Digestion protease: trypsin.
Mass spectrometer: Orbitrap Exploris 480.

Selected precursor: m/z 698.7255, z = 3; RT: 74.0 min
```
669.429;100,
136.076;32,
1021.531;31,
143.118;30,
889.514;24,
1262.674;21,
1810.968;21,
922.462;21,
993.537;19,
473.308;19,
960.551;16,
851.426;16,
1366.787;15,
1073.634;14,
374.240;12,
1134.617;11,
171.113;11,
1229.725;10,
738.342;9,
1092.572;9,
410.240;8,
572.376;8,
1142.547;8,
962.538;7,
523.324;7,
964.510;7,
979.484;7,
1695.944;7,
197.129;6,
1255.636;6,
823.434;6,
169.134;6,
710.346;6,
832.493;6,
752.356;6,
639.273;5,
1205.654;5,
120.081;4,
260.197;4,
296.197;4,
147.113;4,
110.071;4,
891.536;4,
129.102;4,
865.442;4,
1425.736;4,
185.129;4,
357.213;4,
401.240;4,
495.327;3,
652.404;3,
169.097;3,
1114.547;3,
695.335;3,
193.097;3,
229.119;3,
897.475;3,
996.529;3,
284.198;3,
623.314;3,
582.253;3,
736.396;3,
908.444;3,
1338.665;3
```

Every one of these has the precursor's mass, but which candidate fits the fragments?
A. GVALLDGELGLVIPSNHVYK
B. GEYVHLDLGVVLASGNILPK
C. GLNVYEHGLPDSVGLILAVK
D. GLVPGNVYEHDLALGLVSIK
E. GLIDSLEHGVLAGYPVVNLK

GLIDSLEHGVLAGYPVVNLK, candidate E. Matches (b and y ions) = 1 for A, 1 for B, 3 for C, 4 for D and 24 for E.

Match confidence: 99%
Interpreted peaks: 669.429 y6 | 136.076 imm. Y | 1021.531 b10 | 143.118 a2 | 889.514 y8 | 1262.674 b13 | 1810.968 y17 | 922.462 b9 | 993.537 a10 | 473.308 y4 | 960.551 y9 | 1366.787 y13 | 1073.634 y10 | 374.240 y3 | 1134.617 b11 | 171.113 b2 | 1229.725 y12 | 410.240 int PVVN | 572.376 y5 | 962.538 y18^2 | 523.324 int PVVNL | 1695.944 y16 | 197.129 int PV | 169.134 int PV-CO | 832.493 y7 | 1205.654 b12 | 260.197 y2 | 296.197 int PVV | 147.113 y1 | 110.071 imm. H | 129.102 y1-H2O | 865.442 b8 | 1425.736 b14 | 185.129 int LA | 357.213 y3-NH3 | 652.404 y6-NH3 | 229.119 int ID | 897.475 y17-NH3^2 | 284.198 b3